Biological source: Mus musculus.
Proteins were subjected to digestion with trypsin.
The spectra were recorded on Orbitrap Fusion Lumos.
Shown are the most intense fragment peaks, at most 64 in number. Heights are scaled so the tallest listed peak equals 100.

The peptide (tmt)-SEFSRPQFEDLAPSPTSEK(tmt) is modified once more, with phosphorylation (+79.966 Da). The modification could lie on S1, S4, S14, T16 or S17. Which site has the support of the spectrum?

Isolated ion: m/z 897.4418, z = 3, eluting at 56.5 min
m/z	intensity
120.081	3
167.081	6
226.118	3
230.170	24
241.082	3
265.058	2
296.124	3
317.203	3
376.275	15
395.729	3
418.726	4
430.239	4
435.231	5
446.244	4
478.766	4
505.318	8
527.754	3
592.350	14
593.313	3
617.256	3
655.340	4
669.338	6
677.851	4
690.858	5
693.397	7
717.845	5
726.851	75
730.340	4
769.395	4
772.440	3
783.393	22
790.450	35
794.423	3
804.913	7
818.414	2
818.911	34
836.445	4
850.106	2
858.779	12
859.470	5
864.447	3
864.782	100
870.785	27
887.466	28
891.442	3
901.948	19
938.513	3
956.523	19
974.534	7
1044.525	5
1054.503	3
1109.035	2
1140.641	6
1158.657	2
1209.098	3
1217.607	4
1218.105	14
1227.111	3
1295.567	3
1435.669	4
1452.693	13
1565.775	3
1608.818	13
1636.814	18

The modification sits at S14, so the peptide is (tmt)-SEFSRPQFEDLAPS(ph)PTSEK(tmt). The assignment to S14 agrees with y_5^2 at 395.729, y_4 at 693.397 and y_5 at 790.450, while the assignment to T16 does not. Judged by y_3 at 592.350, y_4 at 693.397 and y_5 at 790.450, the fit is to S14 and not to S17. The fragment evidence, b_10^2 at 726.851, b_11^2 at 783.393 and b_12^2 at 818.911, agrees with S14 but not with S4.

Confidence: secure
What each peak is:
- 376.275: y_1 +K(tmt)
- 505.318: y_2 +E
- 592.350: y_3 +S
- 693.397: y_4 +T
- 790.450: y_5 +P
- 395.729: y_5^2
- 1054.503: y_7 +PS(ph)
- 527.754: y_7^2
- 317.203: b_1 +(tmt)-S
- 446.244: b_2 +E
- 593.313: b_3 +F
- 836.445: b_5 +SR
- 418.726: b_5^2
- 669.338: b_9^2
- 1452.693: b_10 +D
- 726.851: b_10^2
- 1565.775: b_11 +L
- 783.393: b_11^2
- 1636.814: b_12 +A
- 818.911: b_12^2
- 772.440: y_5-H2O
- 859.470: y_6-H3PO4
- 430.239: y_6-H3PO4^2
- 956.523: y_7-H3PO4
- 478.766: y_7-H3PO4^2
- 1140.641: y_9-H3PO4
- 1044.525: b_7-NH3
- 1435.669: b_10-NH3
- 717.845: b_10-H2O^2
- 901.948: b_14-H3PO4^2
- 1109.035: b_18-H3PO4^2
- 1608.818: a_12
- 864.782: precursor-H3PO4^3
- 891.442: precursor-H2O^3
- 226.118: PQ internal
- 265.058: PS(ph) internal
- 617.256: PQFED internal
- 730.340: PQFEDL internal
- 120.081: immonium F
- 230.170: cleaved tag